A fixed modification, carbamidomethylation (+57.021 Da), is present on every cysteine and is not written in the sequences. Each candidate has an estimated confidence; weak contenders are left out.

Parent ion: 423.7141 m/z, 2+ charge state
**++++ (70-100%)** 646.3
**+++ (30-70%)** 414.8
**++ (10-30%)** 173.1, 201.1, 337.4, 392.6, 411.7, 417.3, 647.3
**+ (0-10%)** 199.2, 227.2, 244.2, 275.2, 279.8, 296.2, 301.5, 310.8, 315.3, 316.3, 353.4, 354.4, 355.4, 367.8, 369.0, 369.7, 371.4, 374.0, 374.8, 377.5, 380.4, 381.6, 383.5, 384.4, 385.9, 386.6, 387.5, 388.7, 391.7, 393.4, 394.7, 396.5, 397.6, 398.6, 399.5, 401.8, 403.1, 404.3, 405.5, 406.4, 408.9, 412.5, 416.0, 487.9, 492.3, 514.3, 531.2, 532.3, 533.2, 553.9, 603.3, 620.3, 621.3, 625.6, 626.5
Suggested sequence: EALEEAGK
Confidence: 0.85
PTMs: none; Formula: C35H59N9O15; Monoisotopic mass: 845.4131 Da; Share of listed intensity explained: 50%; Bond coverage: 2 of 7; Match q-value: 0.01; Observed mass: 845.414 Da; Stretches of unproven order: E1-A2, E4-K8
Ions assigned:
  646.3 y6
  414.8 p-18^2
  173.1 a2
  201.1 b2
  647.3 y6 isotope
  533.2 y5

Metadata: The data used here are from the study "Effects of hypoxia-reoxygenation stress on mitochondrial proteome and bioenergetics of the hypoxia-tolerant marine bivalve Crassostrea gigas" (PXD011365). The sample comes from Magallana gigas. Experimental condition: material: gill mitochondria; extract: phosphoprotein-enriched mitochondrial proteins. Proteolysis was carried out with trypsin. Low-resolution MS/MS; allow 0.5 m/z on fragment masses.